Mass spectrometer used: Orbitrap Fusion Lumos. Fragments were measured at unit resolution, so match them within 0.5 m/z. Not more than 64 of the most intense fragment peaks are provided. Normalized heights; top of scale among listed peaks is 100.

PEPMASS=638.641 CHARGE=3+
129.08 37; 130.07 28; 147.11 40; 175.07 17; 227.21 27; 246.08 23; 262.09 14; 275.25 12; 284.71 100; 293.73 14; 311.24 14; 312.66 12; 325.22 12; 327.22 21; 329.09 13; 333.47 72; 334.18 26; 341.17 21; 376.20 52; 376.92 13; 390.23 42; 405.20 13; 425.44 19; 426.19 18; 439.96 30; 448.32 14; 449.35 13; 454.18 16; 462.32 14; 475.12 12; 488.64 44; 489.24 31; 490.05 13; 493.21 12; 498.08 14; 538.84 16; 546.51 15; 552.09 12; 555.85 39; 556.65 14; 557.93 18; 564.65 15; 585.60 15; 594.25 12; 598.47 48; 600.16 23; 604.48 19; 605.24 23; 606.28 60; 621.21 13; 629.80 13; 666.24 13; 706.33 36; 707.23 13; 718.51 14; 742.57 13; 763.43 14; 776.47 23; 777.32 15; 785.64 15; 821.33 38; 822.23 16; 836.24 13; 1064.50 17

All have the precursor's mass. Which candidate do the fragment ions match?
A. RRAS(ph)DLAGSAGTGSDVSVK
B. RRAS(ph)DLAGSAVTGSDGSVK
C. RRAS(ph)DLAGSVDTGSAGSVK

RRAS(ph)DLAGSVDTGSAGSVK, candidate C.

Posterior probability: 0.99
Marked peaks: b5-H3PO4++ = 284.71, b5++ = 333.47, p-H3PO4+++ = 606.28, b9-H2O++ = 488.64, y4 = 390.23, y1 = 147.11, b11-H3PO4++ = 555.85, y9 = 821.33, a1 or y1-H2O = 129.08, y8 = 706.33, b4-H3PO4++ = 227.21, y2 = 246.08, y7 or b11++ = 605.24, b6-H3PO4++ = 341.17, y12 = 1064.50, y9 isotope = 822.23, b8++ = 454.18, y8 isotope = 707.23, b8-H3PO4++ = 405.20, b7-H3PO4++ = 376.92, b16-H3PO4++ = 742.57, b5 = 666.24